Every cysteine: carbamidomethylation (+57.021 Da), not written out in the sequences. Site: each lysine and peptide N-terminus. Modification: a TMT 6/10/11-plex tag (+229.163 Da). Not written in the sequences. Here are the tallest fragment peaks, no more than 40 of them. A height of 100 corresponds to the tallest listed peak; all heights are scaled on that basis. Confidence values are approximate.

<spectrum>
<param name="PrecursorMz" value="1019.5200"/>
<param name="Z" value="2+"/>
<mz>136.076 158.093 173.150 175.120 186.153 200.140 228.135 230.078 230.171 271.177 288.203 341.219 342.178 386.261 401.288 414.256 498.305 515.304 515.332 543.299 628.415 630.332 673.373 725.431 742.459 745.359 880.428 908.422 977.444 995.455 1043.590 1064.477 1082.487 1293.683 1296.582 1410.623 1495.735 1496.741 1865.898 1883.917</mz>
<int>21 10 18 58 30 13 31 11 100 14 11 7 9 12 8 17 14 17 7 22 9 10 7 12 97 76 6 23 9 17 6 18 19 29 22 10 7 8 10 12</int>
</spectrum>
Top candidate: PSESN[Deamidated]YSSVDNLNLLR, high
Elemental formula: C84[13C]4H141N22[15N]O32; Theoretical neutral mass: 2037.0218 Da; Bonds covered: 13 of 15; Protein: Secretogranin-3 (Scg3, P47867); Position in protein: 67-82; Organism: Mus musculus; Observed mass: 2037.025 Da; Residues whose order the peaks leave open: P1-S2, V9-D10
Fragment annotation:
230.17  intact tag
742.46  y6
745.36  b5
175.12  y1
228.14  NL internal
1293.68  y11
908.42  b6
1296.58  b10
543.30  b3
136.08  Imm-Y
1082.49  b8
1064.48  b8-H2O
414.26  b2
995.46  b7
515.30  a3
271.18  y2-NH3
498.31  y4-NH3
200.14  NL-CO internal
725.43  y6-NH3
386.26  a2
230.08  DN internal
288.20  y2
1410.62  b11
158.09  y1-NH3
630.33  b4
342.18  NLN internal
628.42  y5
977.44  b7-H2O
1496.74  y13 M+1
401.29  y3
1495.74  y13
341.22  LNL internal
515.33  y4
880.43  a6
1043.59  y9

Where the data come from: The sample was taken from Mus musculus. Sample details: strain: C57BL/6J; material: pancreatic islets.